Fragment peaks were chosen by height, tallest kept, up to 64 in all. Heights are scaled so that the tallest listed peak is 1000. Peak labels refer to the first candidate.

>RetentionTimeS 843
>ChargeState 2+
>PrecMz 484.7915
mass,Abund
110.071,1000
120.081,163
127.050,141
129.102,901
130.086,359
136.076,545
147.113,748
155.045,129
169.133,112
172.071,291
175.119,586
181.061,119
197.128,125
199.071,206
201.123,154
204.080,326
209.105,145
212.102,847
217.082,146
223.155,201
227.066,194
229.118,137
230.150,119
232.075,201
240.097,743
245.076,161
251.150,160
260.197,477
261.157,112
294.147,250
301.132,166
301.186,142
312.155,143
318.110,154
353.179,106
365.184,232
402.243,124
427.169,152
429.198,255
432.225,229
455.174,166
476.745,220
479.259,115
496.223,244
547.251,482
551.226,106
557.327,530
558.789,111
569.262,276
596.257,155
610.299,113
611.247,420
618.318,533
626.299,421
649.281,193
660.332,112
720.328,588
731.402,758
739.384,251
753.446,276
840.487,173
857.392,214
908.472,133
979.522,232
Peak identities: 147.11 y1 +K, 260.20 y2 +L, 557.33 y5 +PAE, 753.45 y7 +PV, 840.49 y8 +S, 129.10 y1-H2O, 130.09 y1-NH3
Interpretation: KSPVPAELK
Assignment confidence: 0.90
Modifications: none | Molecular formula: C44H77N11O13 | Calculated mass: 967.5702 Da | Error: -1.8 ppm | Explained intensity: 19% | Bonds covered: 5 of 8 | From protein: LRR binding FLII interacting protein 1 (LRRFIP1, A0A3Q1MHP5) | Protein's organism: Bos taurus

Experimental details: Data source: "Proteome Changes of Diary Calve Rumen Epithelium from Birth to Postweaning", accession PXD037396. The analysed material came from Bos taurus. Experimental condition: strain: Holstein; material: rumen epithelium. Proteins were subjected to digestion with trypsin. Instrument: Q Exactive HF, HCD.